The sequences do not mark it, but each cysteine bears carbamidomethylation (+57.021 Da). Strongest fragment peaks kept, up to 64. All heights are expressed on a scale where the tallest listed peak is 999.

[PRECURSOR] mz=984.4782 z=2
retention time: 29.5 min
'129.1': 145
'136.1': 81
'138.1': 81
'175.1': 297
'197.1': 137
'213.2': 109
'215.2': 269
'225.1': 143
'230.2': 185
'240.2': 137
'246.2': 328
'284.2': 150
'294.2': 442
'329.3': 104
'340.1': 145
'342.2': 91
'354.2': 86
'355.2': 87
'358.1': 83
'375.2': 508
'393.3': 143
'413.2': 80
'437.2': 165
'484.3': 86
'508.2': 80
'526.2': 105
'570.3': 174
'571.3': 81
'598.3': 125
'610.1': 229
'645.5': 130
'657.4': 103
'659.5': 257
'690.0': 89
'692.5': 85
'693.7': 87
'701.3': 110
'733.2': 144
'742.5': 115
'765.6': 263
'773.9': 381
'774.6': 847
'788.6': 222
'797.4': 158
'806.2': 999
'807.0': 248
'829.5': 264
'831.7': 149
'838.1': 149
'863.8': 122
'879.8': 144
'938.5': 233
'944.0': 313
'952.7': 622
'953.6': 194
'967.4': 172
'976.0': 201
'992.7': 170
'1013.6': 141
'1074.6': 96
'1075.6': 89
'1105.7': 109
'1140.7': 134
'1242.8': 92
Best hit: EIDPAANEDVRVEHVM[Oxidation]K
How sure: fairly confident, 90%
Modified residues: oxidation on M16 | Molecular formula: C82H134N24O30S | Calculated mass: 1966.9418 Da | Backbone bonds with an ion: 6 of 16 | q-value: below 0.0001 | Protein match: Acyl-acyl-carrier protein desaturase DesA2 (desA2, I7GF12) | Position in protein: 123-139 | Organism: Mycolicibacterium smegmatis | Neutral mass: 1966.942 Da
Annotation:
* 129.1 = y1-H2O
* 215.2 = a2
* 225.1 = b2-H2O
* 294.2 = y2
* 340.1 = b3-H2O
* 358.1 = b3
* 375.2 = y3-H2O
* 393.3 = y3
* 437.2 = b4-H2O
* 508.2 = b5-H2O
* 526.2 = b5
* 659.5 = y5
* 806.2 = y14++
* 1013.6 = y8

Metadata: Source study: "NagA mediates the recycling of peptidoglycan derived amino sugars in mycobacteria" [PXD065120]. The sample under study is from Mycolicibacterium smegmatis. Cells grown in 7H9 to OD600 0.8, lysed by lysozyme, bead-beating and sonication; proteins run briefly on SDS-PAGE, in-gel trypsin digestion; nanoLC on Orbitrap Fusion, HCD, label-free. Sample details: material: whole cells; medium: Middlebrook 7H9; time: mid-exponential phase (OD600 0.8); genotype: wild type. The proteins had been digested by trypsin. The mass spectrometer was Orbitrap Fusion. Fragment tolerance: 0.5 m/z.